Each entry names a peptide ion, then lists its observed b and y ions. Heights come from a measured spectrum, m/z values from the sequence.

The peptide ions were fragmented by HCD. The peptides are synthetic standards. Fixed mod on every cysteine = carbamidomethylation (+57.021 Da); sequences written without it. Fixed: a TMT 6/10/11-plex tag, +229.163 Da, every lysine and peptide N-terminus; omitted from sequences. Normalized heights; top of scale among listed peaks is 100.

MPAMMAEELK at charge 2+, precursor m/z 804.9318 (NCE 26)
| 361.211 | 100 | <b1>
| 376.276 | 15 | <y1>
| 458.263 | 1 | <b2>
| 489.360 | 15 | <y2>
| 529.301 | 6 | <b3>
| 618.402 | 11 | <y3>
| 624.830 | 26 | <y9(2+)>
| 660.341 | 9 | <b4>
| 747.445 | 8 | <y4>
| 791.382 | 9 | <b5>
| 818.482 | 13 | <y5>
| 862.419 | 5 | <b6>
| 949.523 | 11 | <y6>
| 991.461 | 7 | <b7>
| 1080.563 | 6 | <y7>
| 1120.504 | 10 | <b8>
| 1151.600 | 2 | <y8>
| 1233.588 | 7 | <b9>
| 1248.653 | 87 | <y9>

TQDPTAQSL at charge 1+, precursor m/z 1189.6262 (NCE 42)
| 132.102 | 3 | <y1>
| 219.134 | 1 | <y2>
| 331.218 | 53 | <b1>
| 459.276 | 32 | <b2>
| 574.303 | 100 | <b3>
| 671.356 | 5 | <b4>
| 772.404 | 7 | <b5>
| 843.441 | 2 | <b6>

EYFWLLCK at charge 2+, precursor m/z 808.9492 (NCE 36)
| 359.213 | 96 | <b1>
| 376.276 | 63 | <y1>
| 522.276 | 44 | <b2>
| 536.306 | 54 | <y2>
| 649.390 | 57 | <y3>
| 669.345 | 48 | <b3>
| 762.474 | 55 | <y4>
| 855.424 | 60 | <b4>
| 948.554 | 37 | <y5>
| 968.508 | 100 | <b5>
| 1095.622 | 40 | <y6>
| 1258.686 | 53 | <y7>